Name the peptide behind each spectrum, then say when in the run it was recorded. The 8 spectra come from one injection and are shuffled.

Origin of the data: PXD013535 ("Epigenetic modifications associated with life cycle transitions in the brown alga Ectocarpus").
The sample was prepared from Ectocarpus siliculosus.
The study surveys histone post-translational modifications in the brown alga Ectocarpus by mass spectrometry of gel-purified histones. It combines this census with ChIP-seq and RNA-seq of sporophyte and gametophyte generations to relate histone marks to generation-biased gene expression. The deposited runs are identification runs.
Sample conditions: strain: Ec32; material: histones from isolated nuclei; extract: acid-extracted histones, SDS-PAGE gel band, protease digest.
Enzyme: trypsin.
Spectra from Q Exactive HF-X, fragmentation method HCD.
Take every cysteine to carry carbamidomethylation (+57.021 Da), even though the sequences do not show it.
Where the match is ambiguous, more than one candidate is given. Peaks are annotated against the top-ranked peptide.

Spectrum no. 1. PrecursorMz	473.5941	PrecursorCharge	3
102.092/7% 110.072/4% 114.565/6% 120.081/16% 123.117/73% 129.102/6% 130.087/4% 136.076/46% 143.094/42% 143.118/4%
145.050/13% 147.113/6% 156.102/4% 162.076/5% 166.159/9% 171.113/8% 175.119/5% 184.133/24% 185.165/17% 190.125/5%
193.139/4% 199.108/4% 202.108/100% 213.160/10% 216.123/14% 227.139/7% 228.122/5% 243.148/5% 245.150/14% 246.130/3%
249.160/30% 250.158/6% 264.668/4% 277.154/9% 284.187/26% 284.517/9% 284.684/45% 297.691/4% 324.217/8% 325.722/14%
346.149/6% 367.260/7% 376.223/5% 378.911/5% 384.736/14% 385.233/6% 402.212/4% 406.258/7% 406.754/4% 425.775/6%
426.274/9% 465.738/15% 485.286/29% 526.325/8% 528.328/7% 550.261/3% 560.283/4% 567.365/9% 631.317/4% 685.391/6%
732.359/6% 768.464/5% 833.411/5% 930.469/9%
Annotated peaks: y1+ +K (147.113); y4+ +FEH (560.283); y5+ +A (631.317); y7+ +TT (833.411); y8+ +P (930.469); y8++ (465.738); b2+ +YI (277.154); b3+ +V (376.223); y1-H2O+ (129.102); y1-NH3+ (130.087); a2+ (249.160); Imm-H (110.072); Imm-F (120.081); Imm-Y (136.076)
Peptide matches:
1. YIVLPTTAFEHK | 99%
Recorded at 59.3 min

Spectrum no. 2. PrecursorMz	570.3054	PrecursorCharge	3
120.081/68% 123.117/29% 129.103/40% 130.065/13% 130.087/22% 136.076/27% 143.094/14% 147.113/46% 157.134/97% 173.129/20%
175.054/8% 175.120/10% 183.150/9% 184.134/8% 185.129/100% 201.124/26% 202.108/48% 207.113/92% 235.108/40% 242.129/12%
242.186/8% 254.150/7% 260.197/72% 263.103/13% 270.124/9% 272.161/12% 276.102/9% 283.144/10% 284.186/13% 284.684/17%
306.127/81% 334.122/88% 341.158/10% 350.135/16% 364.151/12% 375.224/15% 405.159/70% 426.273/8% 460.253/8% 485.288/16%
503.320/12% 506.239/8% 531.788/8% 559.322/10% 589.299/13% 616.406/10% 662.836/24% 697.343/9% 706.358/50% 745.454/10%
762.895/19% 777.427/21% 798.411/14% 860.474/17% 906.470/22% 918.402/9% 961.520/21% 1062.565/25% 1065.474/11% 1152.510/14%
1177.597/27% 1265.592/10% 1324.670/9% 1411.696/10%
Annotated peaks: y1+ +K (147.113); y2+ +I (260.197); y3+ +D (375.224); y4+ +K (503.320); y5+ +L (616.406); y6+ +E (745.454); y7+ +D (860.474); y8+ +T (961.520); y9+ +T (1062.565); y9++ (531.788); y10+ +D (1177.597); y10++ (589.299); y11+ +F (1324.670); y11++ (662.836); y12+ +S (1411.696); y12++ (706.358); y13++ +L (762.895); y14++ +A (798.411); b2+ +IA (185.129); y1-H2O+ (129.103); y1-NH3+ (130.087); y2-H2O+ (242.186); y12-H2O++ (697.343); a2+ (157.134); LS-CO internal (173.129); LS internal (201.124); ALS-H2O internal (254.150); FD internal (263.103); ALS internal (272.161); SFD internal (350.135); Imm-F (120.081)
Peptide matches:
1. IALSFDTTDELKDIK | 99%
Likely co-fragmented peptide: SFEAFVDAVR (2+), giving y1+ (175.120); b2+ (235.108); b3+ (364.151); y4+ (460.253); y5+ (559.322); y7+ (777.427); y8+ (906.470)
Recorded at 68.1 min

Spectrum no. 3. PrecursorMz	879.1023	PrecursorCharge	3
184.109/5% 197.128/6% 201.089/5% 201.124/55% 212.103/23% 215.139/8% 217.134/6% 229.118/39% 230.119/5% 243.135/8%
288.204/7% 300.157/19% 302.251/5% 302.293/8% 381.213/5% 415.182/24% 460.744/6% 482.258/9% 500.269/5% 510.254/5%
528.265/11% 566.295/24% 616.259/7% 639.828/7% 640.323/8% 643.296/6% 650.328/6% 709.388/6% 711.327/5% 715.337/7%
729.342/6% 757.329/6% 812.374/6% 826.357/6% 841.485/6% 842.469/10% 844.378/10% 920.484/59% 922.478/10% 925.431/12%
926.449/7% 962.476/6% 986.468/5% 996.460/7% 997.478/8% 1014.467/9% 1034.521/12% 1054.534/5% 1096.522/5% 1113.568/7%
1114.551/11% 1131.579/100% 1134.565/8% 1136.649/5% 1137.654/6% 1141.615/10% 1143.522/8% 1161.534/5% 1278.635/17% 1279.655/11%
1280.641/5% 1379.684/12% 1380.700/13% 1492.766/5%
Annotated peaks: y3+ +SFK (381.213); y4+ +T (482.258); y6+ +NL (709.388); y8+ +PN (920.484); y8++ (460.744); y9+ +N (1034.521); y10+ +P (1131.579); y10++ (566.295); y11+ +F (1278.635); y11++ (639.828); y12+ +T (1379.684); y13+ +I (1492.766); y20++ (1054.534); b2+ +DI (229.118); b3+ +A (300.157); b4+ +D (415.182); b5+ +L (528.265); b6+ +D (643.296); b8+ +GG (757.329); b9+ +S (844.378); b11+ +VA (1014.467); b12+ +E (1143.522); y10-H2O+ (1113.568); y10-NH3+ (1114.551); b5-H2O+ (510.254); b9-H2O+ (826.357); b10-H2O+ (925.431); b11-H2O+ (996.460); a2+ (201.124); a5+ (500.269); a8+ (729.342); PN-CO internal (184.109); IT-H2O internal (197.128); AE internal (201.089); PN internal (212.103); IT internal (215.139); EI internal (243.135); PNPNNL internal (650.328); y11++ isotope (640.323)
Peptide matches:
1. DIADLDGGSVAEITFPNPNNLTSFK | 99%
Recorded at 99.9 min

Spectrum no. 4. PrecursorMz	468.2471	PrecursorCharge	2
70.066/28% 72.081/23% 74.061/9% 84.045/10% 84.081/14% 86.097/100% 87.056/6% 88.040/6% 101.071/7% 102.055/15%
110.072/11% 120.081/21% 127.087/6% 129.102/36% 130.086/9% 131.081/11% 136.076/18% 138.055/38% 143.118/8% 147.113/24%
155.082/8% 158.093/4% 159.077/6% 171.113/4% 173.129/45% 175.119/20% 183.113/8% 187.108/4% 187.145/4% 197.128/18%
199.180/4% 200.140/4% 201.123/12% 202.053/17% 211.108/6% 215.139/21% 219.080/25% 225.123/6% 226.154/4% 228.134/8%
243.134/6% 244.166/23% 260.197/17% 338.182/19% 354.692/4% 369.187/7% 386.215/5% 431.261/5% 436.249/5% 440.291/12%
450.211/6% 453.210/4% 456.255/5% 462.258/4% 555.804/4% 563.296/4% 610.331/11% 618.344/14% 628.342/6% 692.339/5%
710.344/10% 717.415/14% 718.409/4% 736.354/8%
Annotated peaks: y1+ +K (147.113); y2+ +I (260.197); y4+ +SD (462.258); y6+ +GV (618.344); y7+ +V (717.415); b2+ +AM[Oxidation] (219.080); y1-H2O+ (129.102); y1-NH3+ (130.086); b2-CH4SO+ (155.082); p-CH4SO++ (436.249); Imm-V (72.081); Imm-K-NH3 (84.081); Imm-L/I (86.097); Imm-D (88.040)
Peptide matches:
1. AM[Oxidation]VGVSDIK | 99%
Recorded at 33.1 min

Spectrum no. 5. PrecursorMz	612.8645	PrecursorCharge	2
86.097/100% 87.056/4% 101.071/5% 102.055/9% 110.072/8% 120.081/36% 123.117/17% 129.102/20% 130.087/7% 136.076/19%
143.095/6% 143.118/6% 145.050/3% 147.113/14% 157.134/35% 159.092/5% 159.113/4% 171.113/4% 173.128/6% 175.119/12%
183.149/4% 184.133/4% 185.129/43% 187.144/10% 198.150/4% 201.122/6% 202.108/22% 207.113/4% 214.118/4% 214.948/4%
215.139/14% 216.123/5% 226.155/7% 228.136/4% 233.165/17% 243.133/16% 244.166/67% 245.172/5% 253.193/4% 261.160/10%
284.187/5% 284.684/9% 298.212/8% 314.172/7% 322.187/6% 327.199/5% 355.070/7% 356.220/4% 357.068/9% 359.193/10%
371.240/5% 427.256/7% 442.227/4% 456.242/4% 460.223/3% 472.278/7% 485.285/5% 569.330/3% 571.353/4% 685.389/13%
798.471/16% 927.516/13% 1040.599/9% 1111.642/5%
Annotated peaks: y1+ +K (147.113); y2+ +P (244.166); y3+ +D (359.193); y4+ +I (472.278); y6+ +NV (685.389); y7+ +L (798.471); y8+ +E (927.516); y9+ +L (1040.599); y10+ +A (1111.642); b2+ +LA (185.129); b3+ +L (298.212); b4+ +E (427.256); y1-H2O+ (129.102); y1-NH3+ (130.087); y2-H2O+ (226.155); a2+ (157.134); NV internal (214.118); LE-CO internal (215.139); LN internal (228.136); LE internal (243.133); ALE internal (314.172); LEL internal (356.220); NVID internal (442.227); ELNV internal (456.242); Imm-L/I (86.097); Imm-N (87.056); Imm-E (102.055)
Peptide matches:
1. LALELNVIDPK | 99%
Recorded at 73.1 min

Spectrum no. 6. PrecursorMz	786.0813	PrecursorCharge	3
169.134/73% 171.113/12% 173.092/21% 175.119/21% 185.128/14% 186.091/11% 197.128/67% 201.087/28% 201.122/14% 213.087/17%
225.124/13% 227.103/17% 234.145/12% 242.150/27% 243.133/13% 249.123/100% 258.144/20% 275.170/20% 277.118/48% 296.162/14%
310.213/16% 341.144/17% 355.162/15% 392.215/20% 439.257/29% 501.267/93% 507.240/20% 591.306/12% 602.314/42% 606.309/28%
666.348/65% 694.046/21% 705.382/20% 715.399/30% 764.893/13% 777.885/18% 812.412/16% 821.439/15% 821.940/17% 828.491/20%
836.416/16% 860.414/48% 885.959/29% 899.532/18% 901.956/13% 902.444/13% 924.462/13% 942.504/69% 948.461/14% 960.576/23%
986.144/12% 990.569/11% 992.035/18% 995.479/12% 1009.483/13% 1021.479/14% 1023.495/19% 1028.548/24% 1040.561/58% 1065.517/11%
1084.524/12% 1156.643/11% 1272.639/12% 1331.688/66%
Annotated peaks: y2+ +QK (275.170); y4+ +PE (501.267); y5+ +T (602.314); y6+ +L (715.399); y7+ +L (828.491); y10+ +KEA (1156.643); y14++ (821.439); y15++ +E (885.959); y17++ +VI (992.035); y18++ +P (1040.561); y18+++ (694.046); b2+ +FE (277.118); b8+ (942.504); y2-NH3+ (258.144); b14-H2O++ (812.412); a2+ (249.123); PVI internal (310.213); PEQ internal (355.162); EPVI internal (439.257); y14++ isotope (821.940)
Peptide matches:
1. FEPVIEINEEKEALLTPEQK | 99%
Likely co-fragmented peptide: EALM[Oxidation]TTVHAM[Oxidation]TATQMVVDGTSK (3+), giving b2+ (201.087); y2+ (234.145); y4+ (392.215); y5+ (507.240); y6+ (606.309); y7+ (705.382); y8+ (836.416); y10+ (1065.517)
Recorded at 70.8 min

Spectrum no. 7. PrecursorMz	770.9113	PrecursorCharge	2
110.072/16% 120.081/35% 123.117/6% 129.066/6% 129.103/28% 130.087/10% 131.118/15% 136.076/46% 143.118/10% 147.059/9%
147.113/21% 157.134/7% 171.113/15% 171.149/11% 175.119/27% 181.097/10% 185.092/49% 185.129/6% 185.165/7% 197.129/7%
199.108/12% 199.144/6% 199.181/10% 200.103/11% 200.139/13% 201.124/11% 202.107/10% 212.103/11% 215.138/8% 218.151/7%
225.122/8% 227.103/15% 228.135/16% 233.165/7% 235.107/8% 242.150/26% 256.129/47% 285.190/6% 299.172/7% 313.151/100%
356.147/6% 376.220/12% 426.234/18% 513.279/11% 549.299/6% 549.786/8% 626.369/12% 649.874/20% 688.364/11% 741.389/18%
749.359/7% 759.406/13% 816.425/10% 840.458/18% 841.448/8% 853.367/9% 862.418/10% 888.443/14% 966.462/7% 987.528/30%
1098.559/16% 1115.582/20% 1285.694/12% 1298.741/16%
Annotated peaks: y1+ +K (147.113); y2+ +A (218.151); y4+ +SA (376.220); y5+ +H (513.279); y6+ +L (626.369); y7+ +D (741.389); y8+ +V (840.458); y9+ +F (987.528); y10+ +Q (1115.582); y12+ +GL (1285.694); b2+ +[Acetyl]-AA (185.092); b3+ +A (256.129); b4+ +G (313.151); b5+ +L (426.234); y1-H2O+ (129.103); y1-NH3+ (130.087); y2-H2O+ (200.139); y2-NH3+ (201.124); y10-NH3+ (1098.559); y10-NH3++ (549.786); a3+ (228.135); AG internal (129.066); GL-CO internal (143.118); GL internal (171.113); AAG internal (200.103); LQ internal (242.150); GLQ internal (299.172); Imm-H (110.072); Imm-F (120.081)
Peptide matches:
1. [Acetyl]-AAAGLQFVDLHSAAK | 99%
Recorded at 72.7 min

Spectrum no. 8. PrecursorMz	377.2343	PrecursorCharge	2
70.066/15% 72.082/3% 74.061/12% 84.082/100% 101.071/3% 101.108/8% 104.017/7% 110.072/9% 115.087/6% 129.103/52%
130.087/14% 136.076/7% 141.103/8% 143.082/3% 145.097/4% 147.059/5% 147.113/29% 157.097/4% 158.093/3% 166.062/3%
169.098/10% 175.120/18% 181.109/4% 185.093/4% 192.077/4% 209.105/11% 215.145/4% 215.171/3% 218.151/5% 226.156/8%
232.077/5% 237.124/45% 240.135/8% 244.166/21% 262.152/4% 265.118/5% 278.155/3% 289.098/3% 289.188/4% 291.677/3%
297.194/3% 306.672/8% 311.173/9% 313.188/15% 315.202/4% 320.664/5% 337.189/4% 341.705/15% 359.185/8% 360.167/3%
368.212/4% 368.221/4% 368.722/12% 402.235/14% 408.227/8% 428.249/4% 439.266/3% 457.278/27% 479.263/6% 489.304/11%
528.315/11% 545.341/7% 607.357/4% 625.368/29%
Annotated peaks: y1+ +K (147.113); y2+ +A (218.151); y3+ +A (289.188); y5+ +PA (457.278); y6+ +A (528.315); y7+ +P (625.368); y7++ (313.188); b2+ +KP (226.156); b3+ +A (297.194); b7+ (607.357); y1-H2O+ (129.103); y1-NH3+ (130.087); a1+ (101.108); p-NH3++ (368.722); APA internal (240.135); APAA internal (311.173); PAPA internal (337.189); PAPAA internal (408.227); PAPAAA internal (479.263); Imm-P (70.066); Imm-K-NH3 (84.082)
Peptide matches:
1. KPAPAAAK | 85%
2. KPAAAPAK | 15%
Recorded at 15.8 min